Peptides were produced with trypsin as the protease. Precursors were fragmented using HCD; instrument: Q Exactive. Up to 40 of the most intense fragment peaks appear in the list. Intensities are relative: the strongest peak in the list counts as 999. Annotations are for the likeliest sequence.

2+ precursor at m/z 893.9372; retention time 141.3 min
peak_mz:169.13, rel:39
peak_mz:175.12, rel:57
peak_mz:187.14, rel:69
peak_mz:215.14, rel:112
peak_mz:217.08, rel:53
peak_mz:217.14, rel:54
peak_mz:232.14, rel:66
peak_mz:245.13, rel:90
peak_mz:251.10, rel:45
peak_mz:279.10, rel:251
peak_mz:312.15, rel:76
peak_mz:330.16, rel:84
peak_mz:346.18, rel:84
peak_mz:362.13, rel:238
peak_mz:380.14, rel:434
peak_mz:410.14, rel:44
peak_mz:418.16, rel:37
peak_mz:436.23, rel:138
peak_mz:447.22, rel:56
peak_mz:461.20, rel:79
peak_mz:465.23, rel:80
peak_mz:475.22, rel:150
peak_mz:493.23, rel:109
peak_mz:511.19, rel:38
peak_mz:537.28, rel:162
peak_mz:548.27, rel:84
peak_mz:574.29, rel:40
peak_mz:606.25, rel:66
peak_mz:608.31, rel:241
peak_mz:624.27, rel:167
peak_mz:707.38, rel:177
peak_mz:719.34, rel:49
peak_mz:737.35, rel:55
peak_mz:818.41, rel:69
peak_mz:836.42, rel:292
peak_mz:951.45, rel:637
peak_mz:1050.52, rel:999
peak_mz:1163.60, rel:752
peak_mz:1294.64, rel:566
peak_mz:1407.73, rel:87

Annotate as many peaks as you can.
175.12 (y1), 232.14 (y2), 436.23 (y4), 537.28 (y5), 608.31 (y6), 707.38 (y7), 1050.52 (y10), 1163.60 (y11), 1294.64 (y12), 1407.73 (y13), 279.10 (b2), 380.14 (b3), 493.23 (b4), 624.27 (b5), 737.35 (b6), 836.42 (b7), 951.45 (b8), 362.13 (b3-H2O), 475.22 (b4-H2O), 719.34 (b6-H2O), 818.41 (b7-H2O), 251.10 (a2), 465.23 (a4), 187.14 (internal-TL-CO), 215.14 (internal-TL), 217.08 (internal-DT), 217.14 (internal-LM-CO), 245.13 (internal-LM), 312.15 (internal-DTL-H2O), 330.16 (internal-DTL), 346.18 (internal-TLM), 461.20 (internal-DTLM)

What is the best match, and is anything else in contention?
YDTLMIVDEVATGFGR
Conf.: 0.99